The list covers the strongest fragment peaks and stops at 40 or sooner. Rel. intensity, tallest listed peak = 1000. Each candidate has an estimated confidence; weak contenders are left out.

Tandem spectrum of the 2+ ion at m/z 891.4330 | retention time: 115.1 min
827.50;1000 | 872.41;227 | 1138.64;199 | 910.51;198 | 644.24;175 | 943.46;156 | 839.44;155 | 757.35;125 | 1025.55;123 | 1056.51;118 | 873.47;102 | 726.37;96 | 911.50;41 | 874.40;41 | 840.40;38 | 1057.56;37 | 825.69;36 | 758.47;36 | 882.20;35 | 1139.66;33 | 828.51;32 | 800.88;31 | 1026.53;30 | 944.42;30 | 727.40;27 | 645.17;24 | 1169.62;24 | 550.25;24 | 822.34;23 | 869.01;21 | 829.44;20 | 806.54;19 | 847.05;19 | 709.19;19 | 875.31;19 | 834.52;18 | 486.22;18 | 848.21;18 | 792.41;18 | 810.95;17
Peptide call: GAPNC[Carbamidomethyl]LLLADLPFM[Oxidation]AY [probable]
PTMs: carbamidomethylation on C5 and oxidation on M14; Elemental formula: C81H124N18O23S2; Protein: 3-methyl-2-oxobutanoate hydroxymethyltransferase (panB, Q8X929); Position in protein: 75-90; Taxon: Escherichia coli; Peptide ends: one end was not made by the enzyme
Assignments:
827.50;1000 (?) | 872.41;227 (y7) | 1138.64;199 (b11) | 910.51;198 (b9) | 644.24;175 (y5) | 943.46;156 (y8) | 839.44;155 (b8) | 757.35;125 (y6) | 1025.55;123 (b10) | 1056.51;118 (y9) | 873.47;102 (y7 isotope) | 726.37;96 (b7) | 911.50;41 (b9 isotope) | 874.40;41 (?) | 840.40;38 (b8 isotope) | 1057.56;37 (y9 isotope) | 825.69;36 (?) | 758.47;36 (y6 isotope) | 882.20;35 (?) | 1139.66;33 (b11 isotope) | 828.51;32 (?) | 800.88;31 (?) | 1026.53;30 (b10 isotope) | 944.42;30 (y8 isotope) | 727.40;27 (b7 isotope) | 645.17;24 (y5 isotope) | 1169.62;24 (y10) | 550.25;24 (?) | 822.34;23 (b8-NH3) | 869.01;21 (?) | 829.44;20 (?) | 806.54;19 (?) | 847.05;19 (?) | 709.19;19 (?) | 875.31;19 (?) | 834.52;18 (?) | 486.22;18 (?) | 848.21;18 (?) | 792.41;18 (?) | 810.95;17 (?)

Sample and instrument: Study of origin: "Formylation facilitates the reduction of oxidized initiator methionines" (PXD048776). This sample is of Escherichia coli origin. Sample conditions: method: C18 nanoLC, Orbitrap Fusion Lumos, positive mode, DDA CID. Proteins were subjected to digestion with trypsin. Note that fragmentation was by CID. Fragment masses are of low resolution, good to about 0.5 m/z.